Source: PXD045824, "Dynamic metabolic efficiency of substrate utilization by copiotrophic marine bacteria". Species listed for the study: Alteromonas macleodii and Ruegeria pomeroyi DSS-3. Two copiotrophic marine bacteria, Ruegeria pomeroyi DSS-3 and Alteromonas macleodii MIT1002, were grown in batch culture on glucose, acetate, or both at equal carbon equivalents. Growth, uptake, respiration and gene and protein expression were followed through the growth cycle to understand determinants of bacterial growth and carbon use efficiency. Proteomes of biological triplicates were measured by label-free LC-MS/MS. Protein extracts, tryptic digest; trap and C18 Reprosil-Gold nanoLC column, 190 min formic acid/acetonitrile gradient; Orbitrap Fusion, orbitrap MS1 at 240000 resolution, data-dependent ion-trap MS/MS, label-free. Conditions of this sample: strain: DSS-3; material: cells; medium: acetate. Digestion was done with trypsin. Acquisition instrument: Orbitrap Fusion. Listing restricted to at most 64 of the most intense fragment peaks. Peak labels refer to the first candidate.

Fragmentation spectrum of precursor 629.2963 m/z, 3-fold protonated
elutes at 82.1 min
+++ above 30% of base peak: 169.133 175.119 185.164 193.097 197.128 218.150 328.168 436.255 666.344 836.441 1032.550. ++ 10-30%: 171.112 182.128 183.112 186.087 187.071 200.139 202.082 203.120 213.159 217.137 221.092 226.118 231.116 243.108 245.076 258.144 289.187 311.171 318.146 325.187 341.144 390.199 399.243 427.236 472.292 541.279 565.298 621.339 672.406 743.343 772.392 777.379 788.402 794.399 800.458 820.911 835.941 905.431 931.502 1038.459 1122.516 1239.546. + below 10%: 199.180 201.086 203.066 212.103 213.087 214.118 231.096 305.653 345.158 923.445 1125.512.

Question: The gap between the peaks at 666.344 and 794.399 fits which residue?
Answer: The gap equals 128.055 and corresponds to glutamine (Q), which has a residue mass of 128.059.

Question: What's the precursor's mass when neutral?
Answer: The neutral mass is 1884.867 Da, from (m/z − 1.00728) × 3.

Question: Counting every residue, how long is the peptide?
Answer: 17 residues long.

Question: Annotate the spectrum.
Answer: a2 193.10, y2-H2O 200.14, y2 218.15, b2 221.09, y3 289.19, b3 318.15, internal-PVM 328.17, internal-MVN 345.16, internal-PVMV 427.24, y4 436.26, internal-PVMVN 541.28, y5 565.30, y6 666.34, y7-NH3 777.38, y7 794.40, y8-H2O 905.43, y8 923.45, y10 1125.51, y11 1239.55

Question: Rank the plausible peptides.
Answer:
* GYPVMVNSDEQTEFAAK (0.90)

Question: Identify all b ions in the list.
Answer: b2 and b3.